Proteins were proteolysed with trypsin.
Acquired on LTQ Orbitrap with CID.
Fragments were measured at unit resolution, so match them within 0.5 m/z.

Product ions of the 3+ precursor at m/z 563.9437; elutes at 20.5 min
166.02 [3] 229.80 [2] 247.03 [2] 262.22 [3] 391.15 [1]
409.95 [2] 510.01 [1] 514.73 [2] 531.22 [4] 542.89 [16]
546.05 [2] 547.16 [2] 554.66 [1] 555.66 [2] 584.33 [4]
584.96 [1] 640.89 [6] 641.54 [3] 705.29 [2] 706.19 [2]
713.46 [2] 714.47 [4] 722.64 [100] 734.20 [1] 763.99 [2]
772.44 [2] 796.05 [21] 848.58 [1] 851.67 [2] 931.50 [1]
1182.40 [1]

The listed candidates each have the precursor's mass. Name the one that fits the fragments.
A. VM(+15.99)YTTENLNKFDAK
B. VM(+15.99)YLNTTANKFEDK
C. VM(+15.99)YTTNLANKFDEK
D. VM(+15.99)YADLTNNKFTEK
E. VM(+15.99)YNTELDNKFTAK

Choice B, VM(+15.99)YLNTTANKFEDK.

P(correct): 0.99
Identified fragments: 247.03 -> b2, 262.22 -> y2, 531.22 -> y13^3+, 584.33 -> y10^2+, 640.89 -> y11^2+, 713.46 -> y12-18^2+, 722.64 -> y12^2+, 796.05 -> y13^2+